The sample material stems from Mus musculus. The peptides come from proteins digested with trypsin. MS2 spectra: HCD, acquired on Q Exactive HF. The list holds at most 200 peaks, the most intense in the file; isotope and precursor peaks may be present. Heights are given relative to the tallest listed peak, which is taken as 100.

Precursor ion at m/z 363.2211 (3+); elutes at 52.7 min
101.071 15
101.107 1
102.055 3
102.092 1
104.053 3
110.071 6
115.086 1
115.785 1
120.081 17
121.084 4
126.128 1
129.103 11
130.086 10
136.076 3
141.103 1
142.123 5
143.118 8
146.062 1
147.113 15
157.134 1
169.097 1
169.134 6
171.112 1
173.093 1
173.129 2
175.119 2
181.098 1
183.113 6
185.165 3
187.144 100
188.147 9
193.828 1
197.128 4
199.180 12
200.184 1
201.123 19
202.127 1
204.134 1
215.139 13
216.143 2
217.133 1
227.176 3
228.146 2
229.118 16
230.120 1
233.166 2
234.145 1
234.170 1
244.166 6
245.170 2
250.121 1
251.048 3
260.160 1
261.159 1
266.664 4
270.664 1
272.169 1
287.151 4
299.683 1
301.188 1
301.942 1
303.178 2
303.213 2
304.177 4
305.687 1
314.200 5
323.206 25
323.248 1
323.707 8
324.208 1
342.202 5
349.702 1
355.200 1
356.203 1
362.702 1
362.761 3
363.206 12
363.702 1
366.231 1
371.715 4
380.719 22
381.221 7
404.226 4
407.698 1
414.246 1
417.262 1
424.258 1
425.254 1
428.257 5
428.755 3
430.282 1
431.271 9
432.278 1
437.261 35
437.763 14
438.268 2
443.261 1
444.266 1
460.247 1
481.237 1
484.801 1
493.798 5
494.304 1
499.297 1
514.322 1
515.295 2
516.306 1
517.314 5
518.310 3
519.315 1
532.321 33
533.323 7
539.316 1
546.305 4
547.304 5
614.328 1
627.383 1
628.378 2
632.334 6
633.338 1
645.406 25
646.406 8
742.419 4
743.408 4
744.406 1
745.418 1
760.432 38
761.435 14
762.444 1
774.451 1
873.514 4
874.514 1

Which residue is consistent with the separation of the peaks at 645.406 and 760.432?
Here the gap is 115.026, a match for aspartate (D) with its residue mass of 115.027.

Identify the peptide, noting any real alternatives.
TLLDLTQRK (0.99)

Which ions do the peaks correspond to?
mz,ion
147.113,y_1 +K
303.213,y_2 +R
431.271,y_3 +Q
532.321,y_4 +T
266.664,y_4(2+)
645.406,y_5 +L
323.206,y_5(2+)
760.432,y_6 +D
380.719,y_6(2+)
873.514,y_7 +L
437.261,y_7(2+)
493.798,y_8(2+) +L
215.139,b_2 +TL
129.103,y_1-18
130.086,y_1-17
414.246,y_3-17
515.295,y_4-17
628.378,y_5-17
314.200,y_5-18(2+)
742.419,y_6-18
743.408,y_6-17
371.715,y_6-18(2+)
428.257,y_7-18(2+)
484.801,y_8-18(2+)
197.128,b_2-18
187.144,a_2
199.180,internal-LL-28
201.123,internal-LD-28
227.176,internal-LL
229.118,internal-LD
342.202,internal-LLD
499.297,internal-LTQR
101.071,imm Q
101.107,imm K
188.147,a_2 13C
200.184,internal-LL-28 13C
202.127,internal-LD-28 13C
216.143,b_2 13C
230.120,internal-LD 13C
323.707,y_5(2+) 13C
324.208,y_5(2+) 13C2
381.221,y_6(2+) 13C
428.755,y_7-18(2+) 13C
432.278,y_3 13C
437.763,y_7(2+) 13C
438.268,y_7(2+) 13C2
494.304,y_8(2+) 13C
533.323,y_4 13C
646.406,y_5 13C
744.406,y_6-17 13C
761.435,y_6 13C
762.444,y_6 13C2
874.514,y_7 13C

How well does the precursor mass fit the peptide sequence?
The calculated m/z comes out at 363.2205, for an error of +1.6 ppm.

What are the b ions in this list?
b2.

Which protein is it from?
Adhesion G protein-coupled receptor B3 (Adgrb3, Q80ZF8), residues 601 to 609.

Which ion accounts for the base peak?
The peak at m/z 187.144 is a_2: the first 2 residues (TL), charge 1+, minus CO.